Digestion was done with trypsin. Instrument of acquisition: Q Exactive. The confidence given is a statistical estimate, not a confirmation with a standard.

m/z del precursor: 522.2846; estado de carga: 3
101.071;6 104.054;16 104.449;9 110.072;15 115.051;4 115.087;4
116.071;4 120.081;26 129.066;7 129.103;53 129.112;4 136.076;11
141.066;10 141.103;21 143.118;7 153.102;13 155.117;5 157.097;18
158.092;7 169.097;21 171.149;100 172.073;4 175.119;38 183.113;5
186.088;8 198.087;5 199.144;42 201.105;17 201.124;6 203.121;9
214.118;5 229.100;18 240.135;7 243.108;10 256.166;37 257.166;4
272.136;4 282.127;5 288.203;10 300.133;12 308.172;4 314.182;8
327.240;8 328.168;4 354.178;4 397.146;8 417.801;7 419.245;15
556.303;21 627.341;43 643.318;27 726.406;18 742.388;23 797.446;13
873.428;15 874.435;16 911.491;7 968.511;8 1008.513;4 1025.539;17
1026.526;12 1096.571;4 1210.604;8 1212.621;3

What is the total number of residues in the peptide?
Number of residues: 17.

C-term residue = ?
It is arginine (R).

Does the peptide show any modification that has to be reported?
No modification to report.

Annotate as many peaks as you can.
175.12: y(1) +R, 288.20: y(2) +I, 419.25: y(3) +M, 556.30: y(4) +H, 627.34: y(5) +A, 726.41: y(6) +V, 797.45: y(7) +A, 911.49: y(8) +N, 968.51: y(9) +G, 1025.54: y(10) +G, 1096.57: y(11) +A, 1210.60: y(13) +GG, 199.14: b(2) +VV, 256.17: b(3) +G, 158.09: y(1)-NH3, 1008.51: y(10)-NH3, 171.15: a(2), 101.07: GA-CO internal, 115.05: GG internal, 129.07: GA internal, 129.10: VG-CO internal, 157.10: VG internal, 172.07: GN internal, 186.09: NA internal, 214.12: GVG internal, 243.11: GNA internal, 300.13: AGGN internal, 308.17: VAH internal, 104.05: imm M, 110.07: imm H, 129.11: imm R

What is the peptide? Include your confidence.
VVGVGGAGGNAVAHMIR, firm, 99%

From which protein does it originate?
Cell division protein FtsZ (ftsZ, A0ABR4RDJ6), residues 18 to 34.

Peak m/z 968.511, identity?
m/z 968.511 corresponds to y(9), i.e. the last 9 residues (GNAVAHMIR), charge 1+.

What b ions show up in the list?
b2 and b3.

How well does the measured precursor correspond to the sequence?
The m/z calculates to 522.2841, so the error is +1.0 ppm.